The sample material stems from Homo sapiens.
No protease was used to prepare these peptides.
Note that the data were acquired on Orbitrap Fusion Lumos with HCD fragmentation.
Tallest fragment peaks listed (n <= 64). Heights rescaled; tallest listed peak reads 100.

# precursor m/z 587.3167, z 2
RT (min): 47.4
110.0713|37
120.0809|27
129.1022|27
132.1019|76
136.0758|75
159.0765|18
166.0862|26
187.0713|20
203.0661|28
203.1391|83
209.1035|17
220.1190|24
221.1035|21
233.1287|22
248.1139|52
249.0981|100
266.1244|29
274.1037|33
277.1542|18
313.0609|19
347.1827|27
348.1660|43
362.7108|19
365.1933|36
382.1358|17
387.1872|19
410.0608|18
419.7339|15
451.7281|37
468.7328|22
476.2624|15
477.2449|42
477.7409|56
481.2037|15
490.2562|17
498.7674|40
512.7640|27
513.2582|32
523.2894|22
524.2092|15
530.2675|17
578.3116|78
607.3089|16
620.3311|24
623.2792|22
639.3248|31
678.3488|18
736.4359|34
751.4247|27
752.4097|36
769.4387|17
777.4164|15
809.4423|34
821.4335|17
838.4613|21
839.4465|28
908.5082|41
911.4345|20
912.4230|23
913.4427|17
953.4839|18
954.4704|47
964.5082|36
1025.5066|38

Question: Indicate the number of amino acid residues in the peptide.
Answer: 10 residues long.

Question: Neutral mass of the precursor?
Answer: By the relation M = (m/z − 1.00728) × 2, M is 1172.619 Da.

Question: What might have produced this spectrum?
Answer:
  QHVKYISDAL | high

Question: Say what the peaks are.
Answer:
immonium H	110.0713
y_1+	132.1019
immonium Y	136.0758
internal DA-CO	159.0765
internal DA	187.0713
internal SD	203.0661
y_2+	203.1391
b_2-H2O+	248.1139
b_2-NH3+	249.0981
b_2+	266.1244
internal SDA	274.1037
internal YI	277.1542
b_3-H2O+	347.1827
b_3-NH3+	348.1660
b_3+	365.1933
y_4-H2O+	387.1872
b_7-H2O++	419.7339
b_4-NH3+	476.2624
b_8-H2O++	477.2449
b_8-NH3++	477.7409
b_9-H2O++	512.7640
b_9-NH3++	513.2582
y_9++	523.2894
precursor-H2O++	578.3116
b_5-NH3+	639.3248
b_6-H2O+	751.4247
b_6-NH3+	752.4097
b_6+	769.4387
y_7+	809.4423
b_7-H2O+	838.4613
b_7-NH3+	839.4465
y_8+	908.5082
b_8-H2O+	953.4839
b_8-NH3+	954.4704
b_9-NH3+	1025.5066

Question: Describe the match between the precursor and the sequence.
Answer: Calculation gives m/z 587.3168, hence an error of -0.1 ppm.

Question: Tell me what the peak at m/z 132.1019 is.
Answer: At m/z 132.1019 the ion is y_1+, which denotes the last residue (L), charge 1+.